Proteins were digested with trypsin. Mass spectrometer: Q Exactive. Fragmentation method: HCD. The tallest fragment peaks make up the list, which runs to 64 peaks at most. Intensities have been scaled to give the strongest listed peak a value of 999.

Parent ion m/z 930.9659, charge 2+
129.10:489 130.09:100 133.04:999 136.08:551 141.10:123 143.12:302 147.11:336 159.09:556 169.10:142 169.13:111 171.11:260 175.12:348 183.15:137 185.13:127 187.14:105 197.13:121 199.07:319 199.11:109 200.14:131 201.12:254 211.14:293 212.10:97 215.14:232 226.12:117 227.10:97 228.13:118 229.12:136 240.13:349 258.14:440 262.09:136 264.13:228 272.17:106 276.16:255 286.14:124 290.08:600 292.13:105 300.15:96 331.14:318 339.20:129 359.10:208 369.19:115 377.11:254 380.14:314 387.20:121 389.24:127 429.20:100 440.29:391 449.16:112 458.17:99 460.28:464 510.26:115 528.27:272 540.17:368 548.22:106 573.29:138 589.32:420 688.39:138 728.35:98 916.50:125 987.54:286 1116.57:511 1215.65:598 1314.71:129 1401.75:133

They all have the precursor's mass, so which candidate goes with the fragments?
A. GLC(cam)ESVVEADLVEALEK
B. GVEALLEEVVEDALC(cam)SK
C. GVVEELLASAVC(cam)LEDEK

Option A, GLC(cam)ESVVEADLVEALEK. b and y ion matches: 14 for A, 2 for B and 2 for C.

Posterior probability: 0.99
Peak annotations:
  133.04 C(cam) immonium
  1215.65 y11
  1116.57 y10
  129.10 y1-H2O
  460.28 y4
  258.14 y2-H2O
  589.32 y5
  147.11 y1
  331.14 b3
  143.12 a2
  987.54 y9
  171.11 b2
  276.16 y2
  377.11 int(C(cam)ES)
  359.10 int(C(cam)ES-H2O)
  688.39 y6
  1401.75 y13
  1314.71 y12
  389.24 y3
  916.50 y8
  429.20 int(EADL)
  130.09 y1-NH3
  300.15 int(VEA)